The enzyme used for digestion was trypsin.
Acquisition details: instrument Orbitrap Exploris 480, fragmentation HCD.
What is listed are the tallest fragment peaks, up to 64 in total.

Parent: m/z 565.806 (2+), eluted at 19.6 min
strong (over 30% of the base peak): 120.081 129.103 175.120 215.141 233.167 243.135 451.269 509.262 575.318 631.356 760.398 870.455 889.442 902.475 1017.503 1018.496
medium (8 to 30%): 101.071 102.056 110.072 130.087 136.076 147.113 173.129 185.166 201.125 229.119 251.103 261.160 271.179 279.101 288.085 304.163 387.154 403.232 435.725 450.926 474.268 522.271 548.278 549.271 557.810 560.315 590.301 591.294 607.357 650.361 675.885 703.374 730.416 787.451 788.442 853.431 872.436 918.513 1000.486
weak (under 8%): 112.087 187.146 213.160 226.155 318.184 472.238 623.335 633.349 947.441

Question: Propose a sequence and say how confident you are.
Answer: IFGYKFNNK
Probability correct: 99%
Other contenders: -

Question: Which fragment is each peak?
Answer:
* 129.103 = y1-H2O
* 1017.503 = y8
* 870.455 = b7
* 233.167 = a2
* 120.081 = Imm-F
* 509.262 = y8(2+)
* 136.076 = Imm-Y
* 147.113 = y1
* 522.271 = y4
* 650.361 = y5
* 1000.486 = y8-NH3
* 261.160 = b2
* 853.431 = b7-NH3
* 435.725 = b7(2+)
* 130.087 = y1-NH3
* 318.184 = b3